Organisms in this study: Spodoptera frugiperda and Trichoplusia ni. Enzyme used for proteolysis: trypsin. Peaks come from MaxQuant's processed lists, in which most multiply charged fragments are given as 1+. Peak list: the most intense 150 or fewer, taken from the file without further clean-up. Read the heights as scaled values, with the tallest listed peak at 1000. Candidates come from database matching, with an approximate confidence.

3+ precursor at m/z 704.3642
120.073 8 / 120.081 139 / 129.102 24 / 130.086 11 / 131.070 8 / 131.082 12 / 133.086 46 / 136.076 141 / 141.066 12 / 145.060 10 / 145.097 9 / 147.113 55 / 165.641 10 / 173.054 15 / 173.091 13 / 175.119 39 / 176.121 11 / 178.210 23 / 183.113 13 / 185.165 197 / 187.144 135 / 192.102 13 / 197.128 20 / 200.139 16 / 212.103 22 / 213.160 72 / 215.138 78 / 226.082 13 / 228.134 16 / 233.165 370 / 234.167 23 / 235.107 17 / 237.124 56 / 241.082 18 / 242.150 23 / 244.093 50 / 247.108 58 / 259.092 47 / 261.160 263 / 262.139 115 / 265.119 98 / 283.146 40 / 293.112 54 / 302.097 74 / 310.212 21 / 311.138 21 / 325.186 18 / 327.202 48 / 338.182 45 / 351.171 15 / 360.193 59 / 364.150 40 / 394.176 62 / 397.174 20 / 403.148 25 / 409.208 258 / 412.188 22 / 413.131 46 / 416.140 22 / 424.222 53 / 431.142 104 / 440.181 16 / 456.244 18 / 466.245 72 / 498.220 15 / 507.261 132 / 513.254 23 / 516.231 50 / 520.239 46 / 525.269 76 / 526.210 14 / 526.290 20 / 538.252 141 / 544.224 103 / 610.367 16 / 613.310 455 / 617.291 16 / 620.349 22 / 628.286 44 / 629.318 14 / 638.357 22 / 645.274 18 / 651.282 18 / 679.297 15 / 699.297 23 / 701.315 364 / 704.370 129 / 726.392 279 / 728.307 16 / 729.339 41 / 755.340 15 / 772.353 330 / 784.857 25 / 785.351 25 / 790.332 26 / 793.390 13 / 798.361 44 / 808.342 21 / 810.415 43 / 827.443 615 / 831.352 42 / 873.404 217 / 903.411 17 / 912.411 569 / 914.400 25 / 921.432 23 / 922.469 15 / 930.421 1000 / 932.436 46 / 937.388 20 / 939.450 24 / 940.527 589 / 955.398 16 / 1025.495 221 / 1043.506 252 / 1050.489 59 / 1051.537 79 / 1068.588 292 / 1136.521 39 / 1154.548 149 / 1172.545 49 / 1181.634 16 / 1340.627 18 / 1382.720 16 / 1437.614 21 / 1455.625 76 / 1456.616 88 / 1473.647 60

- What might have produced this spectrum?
  VINEGDTSNLQLTLFQYR
Estimated probability: 99%
Other candidates: none close

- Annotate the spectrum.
  Imm-F = 120.081; Imm-Y = 136.076; int(GD-CO) = 145.060; int(GD) = 173.054; y1 = 175.119; y1+i = 176.121; a2 = 185.165; int(LT-CO) = 187.144; int(LT-H2O) = 197.128; int(IN-CO) = 200.139; b2 = 213.160; int(LT) = 215.138; int(NE-H2O) = 226.082; int(IN) = 228.134; int(LF-CO) = 233.165; int(LF-CO)+i = 234.167; int(LQ) = 242.150; int(NE) = 244.093; int(LF) = 261.160; int(EGD) = 302.097; b3 = 327.202; y2 = 338.182; int(EGDT) = 403.148; int(NEGD) = 416.140; b4 = 456.244; y3 = 466.245; y8-NH3(2+) = 526.290; y4 = 613.310; b6 = 628.286; y5 = 726.392; b7 = 729.339; b8-H2O = 798.361; y6-NH3 = 810.415; y6 = 827.443; b9-H2O = 912.411; b9 = 930.421; y7 = 940.527; b10-H2O = 1025.495; b10 = 1043.506; y8-NH3 = 1051.537; y8 = 1068.588; b11-NH3 = 1154.548; y11 = 1382.720

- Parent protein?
  Prostaglandin E synthase 2 (LOC113494009, A0A7E5VI91, Trichoplusia ni), residues 93 to 110.

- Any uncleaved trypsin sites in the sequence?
  There are none.

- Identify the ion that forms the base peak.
  m/z 930.421 is labelled b9, which refers to the first 9 residues (VINEGDTSN), charge 1+.

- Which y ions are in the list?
  y1, y2, y3, y4, y5, y6, y7, y8 and y11.